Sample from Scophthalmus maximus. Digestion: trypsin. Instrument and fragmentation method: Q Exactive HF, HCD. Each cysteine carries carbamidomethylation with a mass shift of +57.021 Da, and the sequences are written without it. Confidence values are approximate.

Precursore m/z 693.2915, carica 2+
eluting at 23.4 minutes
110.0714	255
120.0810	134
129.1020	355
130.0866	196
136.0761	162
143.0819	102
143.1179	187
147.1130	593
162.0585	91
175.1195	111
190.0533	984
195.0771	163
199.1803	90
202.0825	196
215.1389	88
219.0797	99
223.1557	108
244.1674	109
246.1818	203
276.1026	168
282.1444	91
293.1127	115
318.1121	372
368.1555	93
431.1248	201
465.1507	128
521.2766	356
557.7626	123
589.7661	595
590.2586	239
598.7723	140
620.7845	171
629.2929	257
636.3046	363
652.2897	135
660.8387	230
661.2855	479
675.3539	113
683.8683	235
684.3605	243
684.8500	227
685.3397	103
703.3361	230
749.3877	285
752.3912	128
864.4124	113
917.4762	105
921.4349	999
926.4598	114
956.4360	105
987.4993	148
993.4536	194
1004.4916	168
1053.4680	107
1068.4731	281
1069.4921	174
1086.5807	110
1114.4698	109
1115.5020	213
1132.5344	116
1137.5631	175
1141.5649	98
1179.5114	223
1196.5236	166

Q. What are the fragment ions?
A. [(147.1130, "y1"), (246.1818, "y2"), (521.2766, "y5"), (636.3046, "y6"), (749.3877, "y7"), (864.4124, "y8"), (921.4349, "y9"), (1068.4731, "y10"), (1196.5236, "y11"), (598.7723, "y11++"), (190.0533, "b1"), (318.1121, "b2"), (465.1507, "b3"), (129.1020, "y1-H2O"), (130.0866, "y1-NH3"), (1132.5344, "y11-CH4SO"), (1179.5114, "y11-NH3"), (589.7661, "y11-H2O++"), (590.2586, "y11-NH3++"), (162.0585, "a1"), (276.1026, "QM[Oxidation] internal")]

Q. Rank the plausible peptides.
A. [Acetyl]-M[Oxidation]QM[Oxidation]GDLDSGMVK (prob. 0.99)

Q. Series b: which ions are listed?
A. b1, b2 and b3.

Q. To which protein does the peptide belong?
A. Uncharacterized protein (F2P81_010614, A0A6A4T140), residues 1 to 12.